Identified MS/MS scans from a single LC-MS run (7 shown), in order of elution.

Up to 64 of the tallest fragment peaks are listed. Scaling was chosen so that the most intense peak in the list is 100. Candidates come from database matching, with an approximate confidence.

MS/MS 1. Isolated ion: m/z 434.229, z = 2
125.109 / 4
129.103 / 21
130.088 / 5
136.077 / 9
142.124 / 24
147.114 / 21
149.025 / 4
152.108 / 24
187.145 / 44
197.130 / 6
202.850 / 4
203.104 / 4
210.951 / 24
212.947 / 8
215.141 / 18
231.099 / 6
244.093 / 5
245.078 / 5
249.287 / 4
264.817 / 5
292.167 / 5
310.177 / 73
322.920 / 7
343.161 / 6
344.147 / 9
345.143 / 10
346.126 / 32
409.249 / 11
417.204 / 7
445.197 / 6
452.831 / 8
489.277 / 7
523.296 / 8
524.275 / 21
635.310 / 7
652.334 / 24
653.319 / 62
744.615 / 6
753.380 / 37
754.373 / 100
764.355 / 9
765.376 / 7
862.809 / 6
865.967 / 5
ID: LTEN(+0.98)VYK (prob. 0.99)
From protein: BAR/IMD domain-containing adapter protein 2 (BAIAP2, Q9UQB8)
Species: Homo sapiens
Order not shown by the fragments: none
Peak assignments:
754.37	y6
310.18	y2
653.32	y5
187.15	a2
346.13	internal TEN(+0.98)
129.10	y1-18
524.28	y4
147.11	y1
215.14	b2
409.25	y3
136.08	Imm-Y
344.15	internal EN(+0.98)V
635.31	y5-18
445.20	internal TEN(+0.98)V
197.13	b2-18
231.10	internal TE
245.08	internal EN(+0.98)
292.17	y2-18
130.09	y1-17
203.10	internal TE-28

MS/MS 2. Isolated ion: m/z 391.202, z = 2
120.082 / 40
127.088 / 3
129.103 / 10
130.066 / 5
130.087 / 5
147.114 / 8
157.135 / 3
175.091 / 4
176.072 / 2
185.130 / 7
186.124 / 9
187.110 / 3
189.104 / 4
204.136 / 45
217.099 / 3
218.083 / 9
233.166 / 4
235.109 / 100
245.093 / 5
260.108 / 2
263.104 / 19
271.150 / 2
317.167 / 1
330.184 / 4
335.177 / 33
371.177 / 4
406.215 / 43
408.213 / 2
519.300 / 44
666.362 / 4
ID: N(+0.98)FIAMGK (prob. 0.99)
From protein: BAR/IMD domain-containing adapter protein 2 (BAIAP2, Q9UQB8)
Species: Homo sapiens
Order not shown by the fragments: none
Peak assignments:
235.11	a2
204.14	y2
519.30	y5
406.22	y4
120.08	Imm-F
335.18	y3
263.10	b2
129.10	y1-18
186.12	y2-18
147.11	y1
185.13	internal IA
245.09	b2-18
130.09	y1-17
666.36	y6
157.14	internal IA-28
187.11	y2-17
260.11	internal AMG
317.17	y3-18

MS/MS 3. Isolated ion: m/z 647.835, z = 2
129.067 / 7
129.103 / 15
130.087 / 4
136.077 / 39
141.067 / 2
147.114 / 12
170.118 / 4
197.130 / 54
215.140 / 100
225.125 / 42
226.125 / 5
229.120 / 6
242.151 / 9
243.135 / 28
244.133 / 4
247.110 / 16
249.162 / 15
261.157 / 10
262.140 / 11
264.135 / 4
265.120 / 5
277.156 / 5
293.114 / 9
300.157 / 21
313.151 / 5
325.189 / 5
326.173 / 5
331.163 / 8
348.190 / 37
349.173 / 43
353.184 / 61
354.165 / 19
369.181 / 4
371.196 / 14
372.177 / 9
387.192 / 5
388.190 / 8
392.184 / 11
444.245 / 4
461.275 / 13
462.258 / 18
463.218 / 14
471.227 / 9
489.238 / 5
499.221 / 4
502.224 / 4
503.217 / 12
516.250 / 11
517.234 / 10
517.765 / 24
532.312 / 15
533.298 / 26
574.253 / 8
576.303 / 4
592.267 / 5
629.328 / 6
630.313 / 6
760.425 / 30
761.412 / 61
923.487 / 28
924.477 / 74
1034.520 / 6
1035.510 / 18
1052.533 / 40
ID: ELQYIDAISN(+0.98)K (prob. 0.99)
From protein: BAR/IMD domain-containing adapter protein 2 (BAIAP2, Q9UQB8)
Species: Homo sapiens
Order not shown by the fragments: E1-L2, I5-D6
Peak assignments:
215.14	a2
924.48	y8
761.41	y7
353.18	b3-18
349.17	y3
225.13	b2-18
1052.53	y9
136.08	Imm-Y
243.14	b2
533.30	y5
517.77	y9-18(2+)
300.16	internal IDA
354.17	b3-17
1035.51	y9-17
462.26	y4
249.16	internal YI-28
129.10	y1-18
371.20	b3
463.22	internal YIDA
147.11	y1
392.18	internal YID
516.25	b4-18
262.14	y2
517.23	b4-17
242.15	internal LQ
331.16	y3-18
630.31	b5-17
1034.52	y9-18
229.12	internal ID
629.33	b5-18
277.16	internal YI
387.19	internal DAIS
244.13	y2-18
130.09	y1-17
444.25	y4-18

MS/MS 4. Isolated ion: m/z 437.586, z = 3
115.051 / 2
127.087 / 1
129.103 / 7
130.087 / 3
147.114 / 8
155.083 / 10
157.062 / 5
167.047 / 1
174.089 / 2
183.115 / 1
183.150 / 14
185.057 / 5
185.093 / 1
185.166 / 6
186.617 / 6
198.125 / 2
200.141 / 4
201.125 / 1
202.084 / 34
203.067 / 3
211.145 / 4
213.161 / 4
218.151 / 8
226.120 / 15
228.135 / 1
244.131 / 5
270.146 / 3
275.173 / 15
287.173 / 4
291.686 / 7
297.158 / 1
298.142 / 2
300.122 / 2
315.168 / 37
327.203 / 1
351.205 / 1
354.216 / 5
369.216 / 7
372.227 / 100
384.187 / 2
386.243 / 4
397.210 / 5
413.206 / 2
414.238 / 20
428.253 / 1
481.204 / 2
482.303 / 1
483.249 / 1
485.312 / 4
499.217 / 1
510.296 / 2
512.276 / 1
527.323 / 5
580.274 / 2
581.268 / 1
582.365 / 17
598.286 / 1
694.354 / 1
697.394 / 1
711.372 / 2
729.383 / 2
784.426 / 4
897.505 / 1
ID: SNLVISDPIPGAK (prob. 0.99)
From protein: BAR/IMD domain-containing adapter protein 2 (BAIAP2, Q9UQB8)
Species: Homo sapiens
Order not shown by the fragments: S1-N2
Peak assignments:
372.23	y4
315.17	b3
202.08	b2
414.24	b4
582.37	y6
226.12	internal PGA
275.17	y3
183.15	internal PI-28
155.08	internal PG
218.15	y2
147.11	y1
291.69	y6(2+)
129.10	y1-18
185.17	internal LV-28
186.62	y4(2+)
527.32	b5
354.22	y4-18
397.21	b4-17
185.06	b2-17
213.16	internal LV
211.15	internal PI
485.31	y5
386.24	a4
784.43	y8
287.17	a3
200.14	y2-18
130.09	y1-17
203.07	internal SD
298.14	b3-17
510.30	b5-17
413.21	internal ISDP
174.09	a2
729.38	b7
711.37	b7-18
300.12	internal SDP
127.09	internal PG-28
697.39	y7
201.13	y2-17
327.20	internal NLV
297.16	b3-18
228.14	internal NL
897.51	y9

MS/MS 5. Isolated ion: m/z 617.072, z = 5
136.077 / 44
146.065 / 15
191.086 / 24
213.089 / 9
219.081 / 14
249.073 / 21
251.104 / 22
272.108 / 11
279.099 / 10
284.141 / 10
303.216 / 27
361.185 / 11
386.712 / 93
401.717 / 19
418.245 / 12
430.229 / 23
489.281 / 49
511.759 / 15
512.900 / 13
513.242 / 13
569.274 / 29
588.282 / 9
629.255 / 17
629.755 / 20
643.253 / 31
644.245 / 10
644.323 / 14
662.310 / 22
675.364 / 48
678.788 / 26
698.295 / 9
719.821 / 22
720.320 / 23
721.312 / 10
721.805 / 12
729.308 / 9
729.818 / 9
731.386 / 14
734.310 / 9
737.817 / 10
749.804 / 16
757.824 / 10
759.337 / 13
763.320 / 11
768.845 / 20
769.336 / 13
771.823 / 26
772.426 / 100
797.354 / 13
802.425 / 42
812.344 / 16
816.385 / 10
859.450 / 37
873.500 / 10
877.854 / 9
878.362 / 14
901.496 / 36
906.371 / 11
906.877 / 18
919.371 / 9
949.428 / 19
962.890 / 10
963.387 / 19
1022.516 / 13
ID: (+42.01)-MSAQESTPIMNGVTGPDGEDYSPWADRK (prob. 0.90)
From protein: BAR/IMD domain-containing adapter protein 2 (BAIAP2, Q9UQB8)
Species: Homo sapiens
Order not shown by the fragments: M1-P16, G18-E19, R27-K28
Peak assignments:
386.71	y6(2+)
489.28	y4
675.36	y5
136.08	Imm-Y
859.45	y7
569.27	y9(2+)
303.22	y2
720.32	y12(2+) iso1
430.23	y7(2+)
719.82	y12(2+)
662.31	y11(2+)
511.76	y8(2+)
146.07	a1
1022.52	y8
759.34	y13-18(2+)
418.25	y3

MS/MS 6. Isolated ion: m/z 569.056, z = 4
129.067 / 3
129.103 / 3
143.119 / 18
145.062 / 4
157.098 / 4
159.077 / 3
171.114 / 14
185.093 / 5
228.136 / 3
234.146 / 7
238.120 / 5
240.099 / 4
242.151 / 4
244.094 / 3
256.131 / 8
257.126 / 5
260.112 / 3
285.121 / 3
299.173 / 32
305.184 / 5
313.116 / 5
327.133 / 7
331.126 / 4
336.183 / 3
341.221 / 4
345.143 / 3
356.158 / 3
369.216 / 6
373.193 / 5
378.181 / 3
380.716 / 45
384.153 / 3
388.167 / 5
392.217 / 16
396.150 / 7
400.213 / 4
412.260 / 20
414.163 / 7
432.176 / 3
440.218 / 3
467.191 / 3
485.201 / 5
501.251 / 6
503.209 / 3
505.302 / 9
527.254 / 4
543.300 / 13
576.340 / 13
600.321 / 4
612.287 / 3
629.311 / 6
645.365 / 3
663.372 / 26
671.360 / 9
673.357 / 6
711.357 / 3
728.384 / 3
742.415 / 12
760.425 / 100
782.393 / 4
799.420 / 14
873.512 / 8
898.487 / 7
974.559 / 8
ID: AVQLMQQVASN(+0.98)GATLPSALSASK (prob. 0.98)
From protein: BAR/IMD domain-containing adapter protein 2 (BAIAP2, Q9UQB8)
Species: Homo sapiens
Order not shown by the fragments: A1-V2, A9-A13, S22-K23
Peak assignments:
760.43	y8
380.72	y8(2+)
299.17	b3
663.37	y7
412.26	b4
143.12	a2
392.22	y4
171.11	b2
799.42	b7
576.34	y6
543.30	b5
742.42	y8-18
505.30	y5
671.36	b6
873.51	y9
974.56	y10
256.13	internal PSA
898.49	b8
234.15	y2
369.22	internal LPSA
501.25	internal QLMQ
305.18	y3
185.09	internal PS
388.17	internal MQQ
238.12	internal PSA-18
373.19	internal QLM
257.13	internal QQ
331.13	internal ASN(+0.98)G
341.22	internal VQL
782.39	b7-17
157.10	internal PS-28
242.15	internal QL
600.32	y13-18(2+)
129.07	internal GA
228.14	internal VQ
645.37	y7-18
345.14	internal N(+0.98)GAT
244.09	internal N(+0.98)GA
129.10	y1-18
159.08	internal AS

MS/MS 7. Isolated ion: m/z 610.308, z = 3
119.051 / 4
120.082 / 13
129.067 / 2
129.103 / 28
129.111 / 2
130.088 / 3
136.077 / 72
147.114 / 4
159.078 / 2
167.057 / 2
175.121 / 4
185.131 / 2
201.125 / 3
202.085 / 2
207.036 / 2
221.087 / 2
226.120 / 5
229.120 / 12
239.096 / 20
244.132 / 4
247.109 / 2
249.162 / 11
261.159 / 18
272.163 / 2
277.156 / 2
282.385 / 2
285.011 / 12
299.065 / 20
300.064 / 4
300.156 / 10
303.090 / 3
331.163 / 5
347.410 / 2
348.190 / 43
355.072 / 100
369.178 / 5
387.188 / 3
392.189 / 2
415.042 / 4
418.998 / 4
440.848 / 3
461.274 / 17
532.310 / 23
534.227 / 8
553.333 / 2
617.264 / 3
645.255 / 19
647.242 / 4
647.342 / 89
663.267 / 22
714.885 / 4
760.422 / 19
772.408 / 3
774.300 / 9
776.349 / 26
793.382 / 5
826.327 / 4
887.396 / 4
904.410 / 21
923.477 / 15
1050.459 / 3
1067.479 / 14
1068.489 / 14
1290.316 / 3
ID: (+42.01)-YSDKELQYIDAISNK (prob. 0.99)
From protein: BAR/IMD domain-containing adapter protein 2 (BAIAP2, Q9UQB8)
Species: Homo sapiens
Order not shown by the fragments: Y1-Q7
Peak assignments:
647.34	y6
136.08	Imm-Y
348.19	y3
129.10	y1-18
532.31	y5
760.42	y7
261.16	y2
461.27	y4
923.48	y8
229.12	internal ID
249.16	internal YI-28
300.16	internal IDA
331.16	y3-17
147.11	y1
244.13	y2-17
201.13	internal IS
387.19	internal DAIS
130.09	y1-17
272.16	internal AIS
277.16	internal YI
185.13	internal AI
202.09	internal SN

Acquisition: The sample was taken from Homo sapiens. Cleavage enzyme: trypsin. Fragmentation = HCD.